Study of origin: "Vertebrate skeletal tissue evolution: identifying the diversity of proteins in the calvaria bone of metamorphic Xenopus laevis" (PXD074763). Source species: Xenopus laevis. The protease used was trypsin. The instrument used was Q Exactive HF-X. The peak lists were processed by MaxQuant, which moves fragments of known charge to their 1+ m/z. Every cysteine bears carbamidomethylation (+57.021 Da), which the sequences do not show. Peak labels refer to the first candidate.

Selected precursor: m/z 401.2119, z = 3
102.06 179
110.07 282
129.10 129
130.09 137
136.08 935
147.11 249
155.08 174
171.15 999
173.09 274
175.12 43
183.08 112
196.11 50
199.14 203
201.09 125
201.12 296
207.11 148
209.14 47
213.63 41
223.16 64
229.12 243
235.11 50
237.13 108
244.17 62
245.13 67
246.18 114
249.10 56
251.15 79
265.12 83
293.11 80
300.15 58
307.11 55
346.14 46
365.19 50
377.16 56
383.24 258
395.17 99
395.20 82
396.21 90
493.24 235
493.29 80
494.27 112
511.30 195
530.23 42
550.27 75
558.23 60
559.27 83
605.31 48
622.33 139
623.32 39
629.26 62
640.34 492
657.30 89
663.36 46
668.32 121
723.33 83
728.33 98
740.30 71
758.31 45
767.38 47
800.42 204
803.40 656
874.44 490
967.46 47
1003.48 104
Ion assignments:
* 147.11 = y(1) +K
* 246.18 = y(2) +V
* 383.24 = y(3) +H
* 511.30 = y(4) +Q
* 640.34 = y(5) +E
* 803.40 = y(6) +Y
* 874.44 = y(7) +A
* 1003.48 = y(8) +E
* 199.14 = b(2) +VV
* 129.10 = y(1)-H2O
* 130.09 = y(1)-NH3
* 493.29 = y(4)-H2O
* 494.27 = y(4)-NH3
* 622.33 = y(5)-H2O
* 623.32 = y(5)-NH3
* 493.24 = y(8)-H2O^2+
* 171.15 = a(2)
* 173.09 = internal EA-CO
* 183.08 = internal EA-H2O
* 201.09 = internal EA
* 201.12 = internal VE-CO
* 207.11 = internal AY-CO
* 209.14 = internal HV-CO
* 229.12 = internal VE
* 235.11 = internal AY
* 237.13 = internal HV
* 265.12 = internal YE-CO
* 293.11 = internal YE
* 300.15 = internal VEA
* 365.19 = internal QHV
* 377.16 = internal EQH-H2O
* 395.17 = internal EQH
* 102.06 = immonium E
* 110.07 = immonium H
* 136.08 = immonium Y
Sequences that fit:
1. VVEAYEQHVK (near certain, 99%)
Molecular formula: C54H84N14O17; Error: -0.0 ppm; Bond coverage: 8 of 9; Order not fixed by the main ion series: none